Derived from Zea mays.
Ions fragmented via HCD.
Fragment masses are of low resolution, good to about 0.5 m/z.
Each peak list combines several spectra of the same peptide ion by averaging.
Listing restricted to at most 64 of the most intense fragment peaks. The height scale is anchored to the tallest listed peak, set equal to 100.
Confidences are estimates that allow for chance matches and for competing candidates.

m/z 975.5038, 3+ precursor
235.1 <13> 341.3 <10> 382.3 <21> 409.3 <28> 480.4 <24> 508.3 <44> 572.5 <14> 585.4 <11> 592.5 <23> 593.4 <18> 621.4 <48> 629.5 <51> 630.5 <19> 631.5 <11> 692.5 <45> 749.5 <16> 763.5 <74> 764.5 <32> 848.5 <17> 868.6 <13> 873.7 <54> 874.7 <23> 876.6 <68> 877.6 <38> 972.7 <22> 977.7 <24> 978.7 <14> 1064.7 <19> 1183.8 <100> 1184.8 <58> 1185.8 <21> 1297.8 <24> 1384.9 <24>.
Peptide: HGDVVIAAITSC(cam)TNTSNPNVMLGAALVAK (prob. 99%)
Modified residues: carbamidomethylation on C12
Elemental formula: C124H210N36O41S2
Monoisotopic mass: 2923.4896 Da
Matched intensity: 87%
Order taken from the database: H1-V4, C12-T15, P18-N19, M21-L22, A24-K29
Fragment assignments:
572.5 y6
629.5 y7
873.7 y9
972.7 y10
1183.8 y12
592.5 y12²⁺
1297.8 y13
1384.9 y14
409.3 b4
508.3 b5
621.4 b6
692.5 b7
763.5 b8
382.3 b8²⁺
876.6 b9
977.7 b10
1064.7 b11
480.4 a5 or b10-H2O²⁺
630.5 y7 iso1
764.5 b8 iso1
874.7 y9 iso1
877.6 b9 iso1
978.7 b10 iso1
1184.8 y12 iso1